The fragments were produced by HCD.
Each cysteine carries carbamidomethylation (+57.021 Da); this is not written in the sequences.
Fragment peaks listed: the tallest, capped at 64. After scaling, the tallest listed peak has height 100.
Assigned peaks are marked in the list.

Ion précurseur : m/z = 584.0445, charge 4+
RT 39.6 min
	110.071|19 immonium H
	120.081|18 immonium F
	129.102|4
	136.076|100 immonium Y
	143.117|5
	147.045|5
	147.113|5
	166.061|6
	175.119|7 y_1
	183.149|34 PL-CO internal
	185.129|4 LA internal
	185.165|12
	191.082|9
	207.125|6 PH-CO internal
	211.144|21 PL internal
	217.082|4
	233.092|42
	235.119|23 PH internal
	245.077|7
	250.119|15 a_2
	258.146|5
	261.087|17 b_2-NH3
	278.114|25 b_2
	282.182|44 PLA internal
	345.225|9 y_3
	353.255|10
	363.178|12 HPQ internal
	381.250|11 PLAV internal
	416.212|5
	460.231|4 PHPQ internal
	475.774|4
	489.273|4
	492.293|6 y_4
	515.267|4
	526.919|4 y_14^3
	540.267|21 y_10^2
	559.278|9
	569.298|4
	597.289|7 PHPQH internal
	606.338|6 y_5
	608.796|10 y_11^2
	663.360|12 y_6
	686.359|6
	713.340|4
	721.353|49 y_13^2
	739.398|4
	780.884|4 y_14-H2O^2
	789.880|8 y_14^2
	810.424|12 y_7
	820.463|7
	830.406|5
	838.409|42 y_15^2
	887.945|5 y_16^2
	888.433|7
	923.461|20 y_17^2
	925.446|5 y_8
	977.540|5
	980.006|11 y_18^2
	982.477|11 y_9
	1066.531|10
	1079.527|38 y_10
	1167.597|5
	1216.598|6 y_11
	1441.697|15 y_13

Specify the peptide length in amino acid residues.
A total of 21 residues.

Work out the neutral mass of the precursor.
2332.149 Da, calculated as (m/z − 1.00728) × 4.

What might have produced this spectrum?
YNPLAVPHPQHPGDFGNFAVR 0.99